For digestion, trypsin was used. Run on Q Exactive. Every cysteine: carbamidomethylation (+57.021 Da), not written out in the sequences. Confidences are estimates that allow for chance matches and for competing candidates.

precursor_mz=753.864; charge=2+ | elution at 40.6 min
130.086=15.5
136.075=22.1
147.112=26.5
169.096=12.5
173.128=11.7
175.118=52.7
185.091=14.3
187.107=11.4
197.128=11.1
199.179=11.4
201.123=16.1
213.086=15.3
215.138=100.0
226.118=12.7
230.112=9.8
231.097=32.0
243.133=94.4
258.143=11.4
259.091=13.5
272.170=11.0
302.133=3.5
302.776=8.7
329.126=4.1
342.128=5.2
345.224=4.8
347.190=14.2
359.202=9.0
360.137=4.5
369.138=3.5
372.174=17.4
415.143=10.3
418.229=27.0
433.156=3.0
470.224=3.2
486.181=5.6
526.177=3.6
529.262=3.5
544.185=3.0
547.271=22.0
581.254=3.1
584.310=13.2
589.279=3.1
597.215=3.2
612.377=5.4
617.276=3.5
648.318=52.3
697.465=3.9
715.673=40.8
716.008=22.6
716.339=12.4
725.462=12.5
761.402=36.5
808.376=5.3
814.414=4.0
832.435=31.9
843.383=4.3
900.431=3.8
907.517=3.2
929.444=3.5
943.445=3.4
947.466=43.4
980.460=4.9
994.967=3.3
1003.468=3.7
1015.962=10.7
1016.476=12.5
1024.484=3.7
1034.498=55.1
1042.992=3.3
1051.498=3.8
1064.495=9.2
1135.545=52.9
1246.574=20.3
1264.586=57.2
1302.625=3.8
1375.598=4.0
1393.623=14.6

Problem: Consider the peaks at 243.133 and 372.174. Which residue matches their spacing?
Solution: gap=129.041; residue=glutamate (E); residue mass=129.043

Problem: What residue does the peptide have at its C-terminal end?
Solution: Lysine (K)

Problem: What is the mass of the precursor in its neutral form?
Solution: The calculation (m/z − 1.00728) × 2 returns 1505.713 Da.

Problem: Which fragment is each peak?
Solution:
* 147.11 = y1 +K
* 347.19 = y3 +AQ[+0.9840]
* 418.23 = y4 +A
* 547.27 = y5 +E
* 648.32 = y6 +T
* 761.40 = y7 +L
* 832.44 = y8 +A
* 947.47 = y9 +N[+0.9840]
* 1034.50 = y10 +S
* 1135.55 = y11 +T
* 1264.59 = y12 +E
* 1393.62 = y13 +E
* 243.13 = b2 +IE
* 372.17 = b3 +E
* 130.09 = y1-17
* 258.14 = y2-18
* 529.26 = y5-18
* 1246.57 = y12-18
* 215.14 = a2
* 213.09 = int ET-18
* 231.10 = int ET
* 259.09 = int EE
* 302.13 = int TEA
* 342.13 = int EET-18
* 360.14 = int EET
* 433.16 = int ETSN[+0.9840]

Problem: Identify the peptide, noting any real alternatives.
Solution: {"IEETSN[+0.9840]ALTEAAQ[+0.9840]K": "99%"}

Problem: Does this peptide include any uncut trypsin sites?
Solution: No missed cleavages.